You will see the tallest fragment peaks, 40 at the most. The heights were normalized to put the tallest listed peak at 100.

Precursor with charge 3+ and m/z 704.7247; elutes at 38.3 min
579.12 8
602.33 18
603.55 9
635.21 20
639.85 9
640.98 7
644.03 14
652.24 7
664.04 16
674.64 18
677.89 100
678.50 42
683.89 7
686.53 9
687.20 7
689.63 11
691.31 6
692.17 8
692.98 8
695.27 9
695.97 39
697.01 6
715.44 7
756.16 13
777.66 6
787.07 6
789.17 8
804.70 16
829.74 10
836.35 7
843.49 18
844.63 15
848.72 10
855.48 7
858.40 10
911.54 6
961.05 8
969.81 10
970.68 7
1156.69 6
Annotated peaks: 678.50 is y13++, 635.21 is b12++, 843.49 is y8, 602.33 is y5, 664.04 is b13++, 756.16 is b15++, 969.81 is b19++, 579.12 is y11++ or b11++, 855.48 is b8, 715.44 is y6
Candidate peptides:
* QTVIVNTVTAELGALNDVVR (very likely)
Formula: C91H158N26O31
Theoretical neutral mass: 2111.1586 Da
Error: -3.0 ppm
Intensity explained: 29%
Taxon: Eubacterium limosum
Neutral mass: 2111.152 Da
Order taken from the database: Q1-T7, T9-L12, N16-V19

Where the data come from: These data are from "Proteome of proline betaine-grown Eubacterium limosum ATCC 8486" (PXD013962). The sample originates from Eubacterium limosum. Cleaved with trypsin. The spectra were recorded on Orbitrap Fusion. Fragment tolerance: 0.5 m/z.